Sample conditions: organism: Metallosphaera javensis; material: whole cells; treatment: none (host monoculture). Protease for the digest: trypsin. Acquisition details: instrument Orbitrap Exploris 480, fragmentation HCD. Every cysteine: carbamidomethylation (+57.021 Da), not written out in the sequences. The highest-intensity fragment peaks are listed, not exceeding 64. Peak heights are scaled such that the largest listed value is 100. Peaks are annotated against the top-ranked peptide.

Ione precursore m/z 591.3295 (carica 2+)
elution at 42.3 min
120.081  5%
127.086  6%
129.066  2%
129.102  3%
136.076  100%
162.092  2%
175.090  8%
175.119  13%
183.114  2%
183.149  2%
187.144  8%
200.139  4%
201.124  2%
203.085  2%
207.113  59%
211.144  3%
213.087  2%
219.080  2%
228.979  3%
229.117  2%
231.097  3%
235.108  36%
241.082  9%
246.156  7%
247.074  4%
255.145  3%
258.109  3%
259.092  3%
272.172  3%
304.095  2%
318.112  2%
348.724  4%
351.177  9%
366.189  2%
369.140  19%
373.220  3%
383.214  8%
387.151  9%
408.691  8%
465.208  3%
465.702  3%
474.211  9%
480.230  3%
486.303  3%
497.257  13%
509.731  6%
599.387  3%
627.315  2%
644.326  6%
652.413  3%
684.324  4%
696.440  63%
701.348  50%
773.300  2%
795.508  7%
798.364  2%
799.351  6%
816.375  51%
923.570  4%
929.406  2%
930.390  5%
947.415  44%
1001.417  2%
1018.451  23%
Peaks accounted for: y1 175.12, y2 272.17, y3 373.22, y4 486.30, y5 599.39, y6 696.44, y6++ 348.72, y7 795.51, y8 923.57, b2 259.09, b3 387.15, y2-NH3 255.15, b2-H2O 241.08, b3-H2O 369.14, a2 231.10
Likeliest peptide: EEQVPLITPR
Reliability: near certain
Modified residues: none
Formula: C52H88N14O17
Precursor error: -0.6 ppm
Bonds covered: 8 of 9
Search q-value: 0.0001
Measured neutral mass: 1180.644 Da